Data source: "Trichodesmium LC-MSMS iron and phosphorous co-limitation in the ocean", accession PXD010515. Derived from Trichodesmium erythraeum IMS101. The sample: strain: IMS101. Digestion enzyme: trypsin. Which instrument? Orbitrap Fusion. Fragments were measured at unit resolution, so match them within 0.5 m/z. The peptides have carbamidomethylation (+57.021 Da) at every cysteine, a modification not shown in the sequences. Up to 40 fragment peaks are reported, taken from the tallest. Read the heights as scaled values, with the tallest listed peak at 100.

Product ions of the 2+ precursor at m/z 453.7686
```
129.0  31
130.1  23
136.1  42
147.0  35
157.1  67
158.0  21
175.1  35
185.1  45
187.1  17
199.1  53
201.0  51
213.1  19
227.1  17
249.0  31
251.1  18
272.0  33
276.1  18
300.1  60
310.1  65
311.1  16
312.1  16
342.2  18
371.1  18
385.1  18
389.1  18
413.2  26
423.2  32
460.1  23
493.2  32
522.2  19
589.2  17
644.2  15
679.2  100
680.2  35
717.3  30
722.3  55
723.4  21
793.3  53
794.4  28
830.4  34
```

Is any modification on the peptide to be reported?
No, none.

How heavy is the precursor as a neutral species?
The expression (m/z − 1.00728) × 2 evaluates to 905.523 Da.

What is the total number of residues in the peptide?
Residues: 8.

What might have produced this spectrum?
LAAEVIYK (confidence 99%)

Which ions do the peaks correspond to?
y1-H2O 129.0
Imm-Y 136.1
y1 147.0
a2 157.1
b2 185.1
y2 310.1
b4 385.1
y3 423.2
y4 522.2
y6 722.3
y6 13C 723.4
y7 793.3
y7 13C 794.4

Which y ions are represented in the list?
y1, y2, y3, y4, y6 and y7.

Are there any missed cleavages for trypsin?
No missed cleavages.

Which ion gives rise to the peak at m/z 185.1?
m/z 185.1 corresponds to b2, i.e. the first 2 residues (LA), charge 1+.